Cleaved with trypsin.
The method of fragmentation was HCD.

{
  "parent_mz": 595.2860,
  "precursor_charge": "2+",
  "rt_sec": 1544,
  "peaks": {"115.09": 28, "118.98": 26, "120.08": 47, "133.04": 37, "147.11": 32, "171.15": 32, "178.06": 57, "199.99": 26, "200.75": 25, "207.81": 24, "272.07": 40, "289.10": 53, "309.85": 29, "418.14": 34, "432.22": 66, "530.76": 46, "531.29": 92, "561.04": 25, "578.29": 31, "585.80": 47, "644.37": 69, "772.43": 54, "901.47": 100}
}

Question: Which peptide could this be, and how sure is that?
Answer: C[+57.0215]QEQLVEAGR (confidence 99%)

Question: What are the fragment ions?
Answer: 432.22 = y4 | 531.29 = y5 | 644.37 = y6 | 772.43 = y7 | 901.47 = y8 | 289.10 = b2 | 418.14 = b3 | 272.07 = b2-NH3 | 133.04 = a1

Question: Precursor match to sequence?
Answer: theoretical_mz=595.2851; error=+1.4 ppm.

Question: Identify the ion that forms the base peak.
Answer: The signal at m/z 901.47 corresponds to y8, namely the last 8 residues (EQLVEAGR), charge 1+.

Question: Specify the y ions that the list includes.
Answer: y4, y5, y6, y7 and y8.